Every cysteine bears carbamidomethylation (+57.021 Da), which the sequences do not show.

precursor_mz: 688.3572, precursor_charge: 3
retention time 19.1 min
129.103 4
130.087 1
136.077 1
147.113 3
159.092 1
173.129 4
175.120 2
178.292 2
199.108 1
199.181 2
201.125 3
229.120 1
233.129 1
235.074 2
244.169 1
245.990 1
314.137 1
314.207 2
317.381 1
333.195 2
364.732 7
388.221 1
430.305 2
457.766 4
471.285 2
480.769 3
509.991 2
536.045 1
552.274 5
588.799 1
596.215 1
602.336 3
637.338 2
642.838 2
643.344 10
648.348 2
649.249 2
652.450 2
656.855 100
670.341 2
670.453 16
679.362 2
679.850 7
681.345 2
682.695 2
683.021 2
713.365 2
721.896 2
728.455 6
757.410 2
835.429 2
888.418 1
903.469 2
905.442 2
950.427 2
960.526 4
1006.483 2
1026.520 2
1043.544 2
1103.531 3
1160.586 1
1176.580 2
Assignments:
- y1-H2O, 129.10
- y1-NH3, 130.09
- y1, 147.11
- immonium W, 159.09
- y2, 333.20
- b9++, 480.77
- y10++, 552.27
- y5, 602.34
- b12++, 637.34
- y13++, 713.37
- b7-H2O, 757.41
- y8-NH3, 888.42
- y8, 905.44
- b9, 960.53
- y9, 1006.48
- y10, 1103.53
ID: [-17.0265]-QGLLDKHGKPTDSTPATWK (confidence 90%)
Modifications: cyclisation to pyroglutamate on the N-terminus
Chemical formula: C92H143N25O29
Share of listed intensity explained: 15%
Bonds covered: 8 of 18
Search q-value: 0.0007
Taxon: Homo sapiens
Measured neutral mass: 2062.050 Da
Stretches of unproven order: Q1-K6, H7-K9, S13-T14, P15-T17

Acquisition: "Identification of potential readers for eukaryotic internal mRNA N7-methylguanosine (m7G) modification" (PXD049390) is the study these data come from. In terms of species, the sample is from Homo sapiens. Recorded for this sample: strain: HepG2; material: cell lysate; extract: biotinylated RNA probe streptavidin pull-down; fraction: gel band 05. Protease: trypsin. Spectra were acquired on Orbitrap Fusion Lumos.